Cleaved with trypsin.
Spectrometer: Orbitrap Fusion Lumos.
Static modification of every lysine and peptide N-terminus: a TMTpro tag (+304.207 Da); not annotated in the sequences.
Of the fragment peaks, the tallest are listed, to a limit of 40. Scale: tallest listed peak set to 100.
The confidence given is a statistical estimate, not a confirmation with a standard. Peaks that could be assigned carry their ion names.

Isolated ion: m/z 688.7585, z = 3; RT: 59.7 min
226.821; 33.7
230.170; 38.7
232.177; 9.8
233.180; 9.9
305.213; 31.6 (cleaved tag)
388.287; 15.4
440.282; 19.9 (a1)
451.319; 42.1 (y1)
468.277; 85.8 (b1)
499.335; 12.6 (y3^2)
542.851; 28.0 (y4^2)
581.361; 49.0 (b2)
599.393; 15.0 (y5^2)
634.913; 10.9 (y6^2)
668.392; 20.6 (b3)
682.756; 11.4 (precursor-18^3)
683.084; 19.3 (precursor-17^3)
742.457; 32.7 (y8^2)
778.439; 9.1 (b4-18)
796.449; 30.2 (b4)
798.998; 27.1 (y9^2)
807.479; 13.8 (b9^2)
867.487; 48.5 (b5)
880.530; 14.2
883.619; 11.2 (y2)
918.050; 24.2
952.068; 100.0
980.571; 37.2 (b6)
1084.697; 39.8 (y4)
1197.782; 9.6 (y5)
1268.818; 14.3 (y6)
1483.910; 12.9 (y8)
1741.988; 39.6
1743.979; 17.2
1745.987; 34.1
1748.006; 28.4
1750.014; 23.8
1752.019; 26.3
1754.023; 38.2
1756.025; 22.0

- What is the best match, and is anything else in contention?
  YISQAISNKK (prob. 0.99)

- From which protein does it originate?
  Lipopolysaccharide biosynthesis protein (rffA, Q6MLY2), residues 17 to 26.

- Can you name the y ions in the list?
  y1, y2, y3, y4, y5, y6, y8 and y9.